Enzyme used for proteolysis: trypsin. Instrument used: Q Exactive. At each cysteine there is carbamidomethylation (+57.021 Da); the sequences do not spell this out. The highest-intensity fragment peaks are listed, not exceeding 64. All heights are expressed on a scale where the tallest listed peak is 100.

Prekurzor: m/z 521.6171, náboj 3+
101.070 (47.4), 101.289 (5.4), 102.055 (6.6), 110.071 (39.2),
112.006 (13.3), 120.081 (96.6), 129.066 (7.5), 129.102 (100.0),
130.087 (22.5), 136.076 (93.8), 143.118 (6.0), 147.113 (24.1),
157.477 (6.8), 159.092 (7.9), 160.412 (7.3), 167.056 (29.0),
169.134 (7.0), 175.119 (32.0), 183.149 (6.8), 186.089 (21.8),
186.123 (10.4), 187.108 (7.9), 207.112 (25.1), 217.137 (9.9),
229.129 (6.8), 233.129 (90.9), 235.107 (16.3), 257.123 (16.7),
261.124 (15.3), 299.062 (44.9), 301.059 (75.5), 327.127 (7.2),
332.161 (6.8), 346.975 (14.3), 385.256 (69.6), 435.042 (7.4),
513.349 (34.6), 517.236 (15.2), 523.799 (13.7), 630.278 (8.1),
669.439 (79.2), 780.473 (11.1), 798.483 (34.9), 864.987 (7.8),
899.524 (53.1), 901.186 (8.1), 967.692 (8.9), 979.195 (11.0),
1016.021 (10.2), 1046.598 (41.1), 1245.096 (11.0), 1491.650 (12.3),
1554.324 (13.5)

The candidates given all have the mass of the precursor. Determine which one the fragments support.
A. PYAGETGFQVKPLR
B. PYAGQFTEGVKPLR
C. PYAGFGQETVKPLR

B, peptide PYAGQFTEGVKPLR. Matching the b and y ions to the spectrum gives 5 for A, 11 for B and 5 for C.

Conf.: firm
Fragment matches: 120.08 is imm F, 136.08 is imm Y, 233.13 is a2, 669.44 is y6, 385.26 is y3, 899.52 is y8, 101.07 is imm Q, 1046.60 is y9, 798.48 is y7, 513.35 is y4, 175.12 is y1, 207.11 is YA-CO internal, 186.09 is GQ internal, 257.12 is AGQ internal, 235.11 is YA internal, 261.12 is b2, 517.24 is b5, 523.80 is y9++, 780.47 is y7-H2O, 129.07 is AG internal, 332.16 is b3, 102.06 is imm E